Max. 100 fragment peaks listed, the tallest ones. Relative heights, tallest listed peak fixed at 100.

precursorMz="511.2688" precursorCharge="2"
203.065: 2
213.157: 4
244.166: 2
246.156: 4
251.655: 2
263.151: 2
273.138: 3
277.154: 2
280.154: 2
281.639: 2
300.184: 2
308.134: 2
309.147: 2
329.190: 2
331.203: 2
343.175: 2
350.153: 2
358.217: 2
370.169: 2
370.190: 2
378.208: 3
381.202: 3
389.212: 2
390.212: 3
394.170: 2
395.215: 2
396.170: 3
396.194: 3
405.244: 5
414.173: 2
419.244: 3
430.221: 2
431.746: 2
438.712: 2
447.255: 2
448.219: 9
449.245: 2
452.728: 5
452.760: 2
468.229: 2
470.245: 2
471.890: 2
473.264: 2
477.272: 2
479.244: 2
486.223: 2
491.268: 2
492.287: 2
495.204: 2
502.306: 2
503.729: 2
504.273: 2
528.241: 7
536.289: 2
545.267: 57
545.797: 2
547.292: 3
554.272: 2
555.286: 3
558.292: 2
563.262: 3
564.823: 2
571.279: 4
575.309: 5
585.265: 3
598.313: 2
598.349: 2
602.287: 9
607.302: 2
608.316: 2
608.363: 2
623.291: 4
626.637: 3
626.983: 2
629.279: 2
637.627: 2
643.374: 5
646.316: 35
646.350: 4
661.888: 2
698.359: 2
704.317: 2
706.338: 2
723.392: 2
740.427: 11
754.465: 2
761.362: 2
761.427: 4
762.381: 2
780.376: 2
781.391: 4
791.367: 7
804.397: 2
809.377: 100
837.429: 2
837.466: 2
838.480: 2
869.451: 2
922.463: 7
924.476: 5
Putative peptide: VIYTPSDAR
Match confidence: confident
Alternative assignments: nothing close
Modifications: none | Formula: C45H72N12O15 | Precursor mass error: -0.9 ppm | Matched intensity: 54% | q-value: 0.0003 | Precursor neutral mass: 1020.523 Da
Marked peaks:
- y7, 809.377
- y5, 545.267
- y6, 646.316
- y4, 448.219
- y5-NH3, 528.241
- y8, 922.463
- y7-H2O, 791.367
- y8-H2O^2, 452.728
- y2, 246.156
- b2, 213.157
- y5^2, 273.138
- int. IY, 277.154
- int. SD, 203.065
- y3-H2O, 343.175
- b4, 477.272
- b3-H2O, 358.217

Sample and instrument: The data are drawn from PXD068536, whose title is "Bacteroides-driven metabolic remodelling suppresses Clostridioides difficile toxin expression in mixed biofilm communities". Organism(s): Phocaeicola dorei CL02T00C15. Biofilms in SAB+ medium under anaerobic conditions; tryptic digestion; label-free nanoLC (C18 PepSep) coupled to timsTOF Pro in DDA-PASEF mode. The sample: strain: CL02T00C15; medium: SAB+ broth. Digestion enzyme: trypsin. Recorded on timsTOF Pro.